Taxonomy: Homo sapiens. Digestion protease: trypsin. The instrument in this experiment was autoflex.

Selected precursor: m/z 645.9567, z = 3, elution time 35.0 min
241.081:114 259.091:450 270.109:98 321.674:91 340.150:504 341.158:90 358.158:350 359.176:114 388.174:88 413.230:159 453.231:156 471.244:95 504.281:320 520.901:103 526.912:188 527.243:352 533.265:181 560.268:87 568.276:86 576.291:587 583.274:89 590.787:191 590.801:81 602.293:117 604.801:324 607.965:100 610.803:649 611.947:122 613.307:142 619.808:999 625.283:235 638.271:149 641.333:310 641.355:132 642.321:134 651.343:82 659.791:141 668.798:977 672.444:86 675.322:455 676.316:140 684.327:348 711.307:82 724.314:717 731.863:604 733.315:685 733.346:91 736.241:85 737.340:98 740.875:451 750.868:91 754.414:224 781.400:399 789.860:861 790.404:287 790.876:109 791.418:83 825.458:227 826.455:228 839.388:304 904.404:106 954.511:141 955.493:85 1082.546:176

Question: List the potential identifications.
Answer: EEVLESS[+79.9663]QEALHVTER (prob. 98%)

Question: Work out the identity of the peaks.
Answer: 504.281: y4, 641.333: y5, 754.414: y6, 825.458: y7, 413.230: y7++, 954.511: y8, 1082.546: y9, 625.283: y10++, 668.798: y11++, 733.315: y12++, 789.860: y13++, 839.388: y14++, 259.091: b2, 358.158: b3, 471.244: b4, 388.174: y3-NH3, 533.265: y9-NH3++, 576.291: y10-H3PO4++, 619.808: y11-H3PO4++, 659.791: y11-H2O++, 684.327: y12-H3PO4++, 724.314: y12-H2O++, 740.875: y13-H3PO4++, 790.404: y14-H3PO4++, 241.081: b2-H2O, 340.150: b3-H2O, 453.231: b4-H2O, 613.307: parent-H3PO4+++, 826.455: y7 isotope

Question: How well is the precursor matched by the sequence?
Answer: Using the theoretical m/z of 645.9614, one obtains an error of -7.2 ppm.

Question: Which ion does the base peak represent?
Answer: mz=619.808; ion=y11-H3PO4++; description=the last 11 residues (SSQEALHVTER), charge 2+ after loss of phosphoric acid

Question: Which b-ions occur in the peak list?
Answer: b2, b3 and b4.